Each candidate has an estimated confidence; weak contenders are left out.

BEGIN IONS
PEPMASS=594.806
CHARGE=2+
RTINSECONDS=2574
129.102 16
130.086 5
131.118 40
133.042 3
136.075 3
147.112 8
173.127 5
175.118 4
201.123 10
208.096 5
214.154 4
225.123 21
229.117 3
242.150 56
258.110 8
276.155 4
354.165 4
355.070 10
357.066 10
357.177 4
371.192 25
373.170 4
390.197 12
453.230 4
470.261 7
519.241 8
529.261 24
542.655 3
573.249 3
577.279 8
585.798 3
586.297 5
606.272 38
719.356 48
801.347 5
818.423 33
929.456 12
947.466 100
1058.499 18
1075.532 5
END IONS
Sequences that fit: {"LQEVLSENEK": 0.99}
PTMs: none | Intensity explained: 84% | Bond coverage: 9 of 9 | Protein: Structural maintenance of chromosomes protein (Smc2, A0A9J7JAN7) | Protein's organism: Cricetulus griseus
Labelled peaks:
ion	m/z
y1-H2O	129.102
y1-NH3	130.086
y1	147.112
int LS-CO	173.127
int LS	201.123
a2	214.154
b2-NH3	225.123
int EV	229.117
b2	242.150
int QE	258.110
y2	276.155
b3-NH3	354.165
int QEV	357.177
b3	371.192
y3-NH3	373.170
y3	390.197
b4-NH3	453.230
b4	470.261
y4	519.241
y9-H2O²⁺	529.261
parent-H2O²⁺	585.798
parent-NH3²⁺	586.297
y5	606.272
y6	719.356
y7	818.423
y8-H2O	929.456
y8	947.466
y9-NH3	1058.499
y9	1075.532

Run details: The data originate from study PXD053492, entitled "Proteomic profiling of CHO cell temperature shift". The sample originates from Cricetulus griseus. Recorded for this sample: strain: CHO-K1 (monoclonal antibody producing); material: cells; medium: SFM-II; treatment: 37 °C (no shift). The digestion used trypsin. The fragmentation method was HCD, and the measurements were made on Orbitrap Eclipse.